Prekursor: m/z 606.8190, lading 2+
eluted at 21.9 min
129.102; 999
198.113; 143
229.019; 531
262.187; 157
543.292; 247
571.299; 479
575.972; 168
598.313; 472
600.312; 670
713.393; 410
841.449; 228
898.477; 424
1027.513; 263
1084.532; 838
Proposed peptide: KGEGQLGPAERA
Chance of being right: 99%
Theoretical neutral mass: 1211.6258 Da
Precursor error: -2.0 ppm
Backbone bonds with an ion: 7 of 11
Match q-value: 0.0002
Organism: Homo sapiens
Precursor neutral mass: 1211.623 Da
Fragment assignments: y11+ = 1084.53, y6+ = 600.31, precursor-NH3++ = 598.31, y9+ = 898.48, y7+ = 713.39, y10+ = 1027.51, y5+ = 543.29, y8+ = 841.45

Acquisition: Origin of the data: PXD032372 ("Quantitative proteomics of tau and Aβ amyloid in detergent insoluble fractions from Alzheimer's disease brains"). Sample species: Homo sapiens. The sample: material: frontal cortex; clinical group: Alzheimer's disease. Protease: Lys-N. The peptide ions were fragmented by HCD; the mass spectrometer was Orbitrap Eclipse.